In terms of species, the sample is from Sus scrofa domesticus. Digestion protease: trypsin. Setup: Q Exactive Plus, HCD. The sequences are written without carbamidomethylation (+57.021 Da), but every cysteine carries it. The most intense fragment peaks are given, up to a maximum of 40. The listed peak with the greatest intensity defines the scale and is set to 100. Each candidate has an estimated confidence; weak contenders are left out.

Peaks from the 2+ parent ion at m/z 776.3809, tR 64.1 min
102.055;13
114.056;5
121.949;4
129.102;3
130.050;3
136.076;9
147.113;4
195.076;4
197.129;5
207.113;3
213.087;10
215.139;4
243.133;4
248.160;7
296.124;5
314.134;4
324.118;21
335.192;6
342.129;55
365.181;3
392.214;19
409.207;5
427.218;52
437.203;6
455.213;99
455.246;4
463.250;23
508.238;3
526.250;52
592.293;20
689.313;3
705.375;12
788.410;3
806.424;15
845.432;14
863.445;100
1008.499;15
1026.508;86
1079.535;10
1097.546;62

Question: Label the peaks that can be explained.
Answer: {"Imm-E": 102.06, "y1-H2O": 129.10, "Imm-Y": 136.08, "y1": 147.11, "b2-H2O": 195.08, "internal TL-H2O": 197.13, "b2": 213.09, "internal TL": 215.14, "internal EI": 243.13, "y2": 248.16, "a3": 314.13, "b3-H2O": 324.12, "y3": 335.19, "b3": 342.13, "y4": 392.21, "a4": 427.22, "b4-H2O": 437.20, "b4": 455.21, "y5": 463.25, "b5-H2O": 508.24, "b5": 526.25, "y6": 592.29, "b6": 689.31, "y7": 705.38, "y8-H2O": 788.41, "y8": 806.42, "y9-H2O": 845.43, "y9": 863.45, "y10-H2O": 1008.50, "y10": 1026.51, "y11-H2O": 1079.54, "y11": 1097.55}

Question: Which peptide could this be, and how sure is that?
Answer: (-17.03)-QTEIAYGTLEAGSTK, high, 99%